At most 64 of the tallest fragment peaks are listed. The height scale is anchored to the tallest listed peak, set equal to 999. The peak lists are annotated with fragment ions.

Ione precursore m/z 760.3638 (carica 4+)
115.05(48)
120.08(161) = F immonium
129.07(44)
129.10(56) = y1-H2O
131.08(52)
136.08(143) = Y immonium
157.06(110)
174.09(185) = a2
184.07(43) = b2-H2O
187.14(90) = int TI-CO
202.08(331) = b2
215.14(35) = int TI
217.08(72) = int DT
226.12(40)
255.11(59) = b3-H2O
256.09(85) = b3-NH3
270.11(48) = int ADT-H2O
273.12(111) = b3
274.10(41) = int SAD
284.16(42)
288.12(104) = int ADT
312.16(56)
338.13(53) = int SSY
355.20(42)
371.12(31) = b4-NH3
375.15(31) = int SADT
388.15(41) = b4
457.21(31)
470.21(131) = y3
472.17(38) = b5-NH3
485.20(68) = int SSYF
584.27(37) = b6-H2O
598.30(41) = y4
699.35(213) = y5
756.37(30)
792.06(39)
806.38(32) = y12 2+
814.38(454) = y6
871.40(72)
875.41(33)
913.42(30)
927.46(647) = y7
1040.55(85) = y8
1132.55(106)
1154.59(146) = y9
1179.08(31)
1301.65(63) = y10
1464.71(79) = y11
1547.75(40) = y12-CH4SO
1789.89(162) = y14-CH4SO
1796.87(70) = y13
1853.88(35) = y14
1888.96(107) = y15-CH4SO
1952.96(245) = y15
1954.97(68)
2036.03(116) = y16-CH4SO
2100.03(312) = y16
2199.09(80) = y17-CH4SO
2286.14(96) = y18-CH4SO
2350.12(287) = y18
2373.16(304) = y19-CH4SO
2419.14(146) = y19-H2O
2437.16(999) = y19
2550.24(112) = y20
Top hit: NSADTISSYFVGK(cam)M(ox)YFNLIDTKC(cam)YK
Chance of being right: 85%
Chemical formula: C136H204N32O43S2 | Precursor mass error: +2.0 ppm | Intensity explained: 89% | Bonds covered: 20 of 24 | Order not shown by the fragments: N1-S2, S8-Y9, C23-K25

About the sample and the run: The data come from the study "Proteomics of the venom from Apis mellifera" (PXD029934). Sample from Apis mellifera. Recorded for this sample: material: crude venom. The digestion used trypsin. Spectra were acquired on Q Exactive HF-X.